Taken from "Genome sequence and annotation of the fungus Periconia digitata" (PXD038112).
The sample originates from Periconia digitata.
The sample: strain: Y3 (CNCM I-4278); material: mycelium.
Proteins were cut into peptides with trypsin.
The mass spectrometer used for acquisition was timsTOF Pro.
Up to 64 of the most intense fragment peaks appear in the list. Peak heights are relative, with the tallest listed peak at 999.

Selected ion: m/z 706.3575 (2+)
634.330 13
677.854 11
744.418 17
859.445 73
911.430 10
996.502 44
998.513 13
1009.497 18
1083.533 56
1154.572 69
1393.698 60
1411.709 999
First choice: GSIASHDEIVVER
How sure: 0.99
Formula: C59H98N18O22
Calculated mass: 1410.7103 Da
Precursor mass error: -7.0 ppm
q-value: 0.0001
Interpreted peaks: {"1411.709": "prec+", "859.445": "y7+", "1154.572": "y10+", "1083.533": "y9+", "996.502": "y8+", "744.418": "y6+", "634.330": "y11++"}